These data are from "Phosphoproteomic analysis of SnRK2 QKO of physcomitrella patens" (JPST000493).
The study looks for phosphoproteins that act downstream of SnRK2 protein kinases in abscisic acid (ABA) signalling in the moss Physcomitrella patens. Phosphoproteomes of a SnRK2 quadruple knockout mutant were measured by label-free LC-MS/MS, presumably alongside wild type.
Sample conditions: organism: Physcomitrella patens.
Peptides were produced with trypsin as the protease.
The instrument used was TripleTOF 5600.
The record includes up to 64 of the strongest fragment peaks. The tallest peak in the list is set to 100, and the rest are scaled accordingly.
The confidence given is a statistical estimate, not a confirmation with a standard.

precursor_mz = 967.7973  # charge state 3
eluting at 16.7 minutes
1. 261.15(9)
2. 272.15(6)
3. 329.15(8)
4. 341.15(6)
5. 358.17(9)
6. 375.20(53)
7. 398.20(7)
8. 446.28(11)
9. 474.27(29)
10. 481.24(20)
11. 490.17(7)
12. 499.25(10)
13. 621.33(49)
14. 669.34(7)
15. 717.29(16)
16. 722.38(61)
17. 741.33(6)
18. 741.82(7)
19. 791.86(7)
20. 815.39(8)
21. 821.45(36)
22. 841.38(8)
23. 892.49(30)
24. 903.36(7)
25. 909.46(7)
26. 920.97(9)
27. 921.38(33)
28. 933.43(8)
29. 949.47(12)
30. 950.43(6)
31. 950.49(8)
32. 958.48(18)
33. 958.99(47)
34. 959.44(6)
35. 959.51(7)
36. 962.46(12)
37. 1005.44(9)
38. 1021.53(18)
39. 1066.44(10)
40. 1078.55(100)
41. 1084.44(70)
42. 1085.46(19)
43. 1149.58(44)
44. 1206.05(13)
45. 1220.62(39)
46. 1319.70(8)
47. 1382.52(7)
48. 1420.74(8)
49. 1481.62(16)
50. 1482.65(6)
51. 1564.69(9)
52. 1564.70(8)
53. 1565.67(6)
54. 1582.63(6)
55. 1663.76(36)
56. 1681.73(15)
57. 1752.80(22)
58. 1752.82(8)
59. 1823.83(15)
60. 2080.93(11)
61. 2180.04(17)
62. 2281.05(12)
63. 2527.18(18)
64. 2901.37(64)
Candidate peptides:
- MGADDGGLGFYPSNVTVAAGEAVTFVNNK 99%
Modifications: none
Intensity explained: 77%
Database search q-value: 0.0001
Peak identities:
261.15,y2
329.15,int(AAGE)
358.17,y3-NH3
375.20,y3
398.20,int(PSNV)
474.27,y4
481.24,int(LGFY)
499.25,int(PSNVT)
621.33,y5
717.29,b8
722.38,y6
821.45,y7
892.49,y8
903.36,b10-H2O
909.46,y18 2+
921.38,b10
1021.53,y9
1066.44,b11-H2O
1078.55,y10
1084.44,b11
1149.58,y11
1220.62,y12
1319.70,y13
1420.74,y14
1481.62,b15
1564.69,b16-H2O
1565.67,b16-NH3
1663.76,b17-H2O
1681.73,b17
1752.80,b18
1823.83,b19
2080.93,b22
2180.04,b23
2281.05,b24
2527.18,b26
2901.37,precursor